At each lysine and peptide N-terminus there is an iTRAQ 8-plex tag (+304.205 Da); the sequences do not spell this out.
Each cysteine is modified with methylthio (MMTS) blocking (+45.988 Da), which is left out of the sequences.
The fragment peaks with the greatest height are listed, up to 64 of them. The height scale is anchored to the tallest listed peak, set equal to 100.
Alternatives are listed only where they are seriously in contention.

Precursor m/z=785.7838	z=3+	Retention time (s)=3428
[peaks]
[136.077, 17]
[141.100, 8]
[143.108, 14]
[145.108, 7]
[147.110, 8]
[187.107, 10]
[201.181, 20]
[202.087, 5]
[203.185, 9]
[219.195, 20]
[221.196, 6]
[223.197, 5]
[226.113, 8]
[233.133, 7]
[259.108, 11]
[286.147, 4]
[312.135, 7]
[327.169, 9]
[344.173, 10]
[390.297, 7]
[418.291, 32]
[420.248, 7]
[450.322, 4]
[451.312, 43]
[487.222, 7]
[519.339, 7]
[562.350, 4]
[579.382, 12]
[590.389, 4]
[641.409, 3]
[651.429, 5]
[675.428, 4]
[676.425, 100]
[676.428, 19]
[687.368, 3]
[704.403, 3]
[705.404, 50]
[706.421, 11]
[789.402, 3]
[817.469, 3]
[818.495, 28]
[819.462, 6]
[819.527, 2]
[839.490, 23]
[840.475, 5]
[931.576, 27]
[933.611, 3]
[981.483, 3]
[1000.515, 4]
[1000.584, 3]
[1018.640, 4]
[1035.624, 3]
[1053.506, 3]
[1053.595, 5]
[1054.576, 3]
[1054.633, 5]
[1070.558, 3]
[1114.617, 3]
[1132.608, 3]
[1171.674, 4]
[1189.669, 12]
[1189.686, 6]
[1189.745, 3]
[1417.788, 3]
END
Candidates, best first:
1. ITADLLSNGIDVYPQK - 99%
Elemental formula: C92[13C]14H175N25[15N]2O32
Share of listed intensity explained: 46%
Bond coverage: 13 of 15
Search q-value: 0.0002
Source protein: Septin-9 (SEPTIN9, Q9UHD8)
Location: 461-476
Observed mass: 2354.330 Da
Stretches of unproven order: S7-G9
Labelled peaks: 136.077 imm Y | 390.297 a1 | 418.291 b1 | 420.248 y4^2 | 451.312 y1 | 519.339 b2 | 562.350 y2-NH3 | 579.382 y2 | 590.389 b3 | 676.428 y3 | 705.404 b4 | 817.469 y12-NH3^2 | 818.495 b5 | 839.490 y4 | 931.576 b6 | 1000.584 b7-H2O | 1053.595 y6 | 1171.674 b9-H2O | 1189.669 b9 | 1417.788 b11

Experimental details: The sample originates from Homo sapiens. The sample: strain: Calu-3; material: cells. The protease used was trypsin. Which instrument? TripleTOF 5600.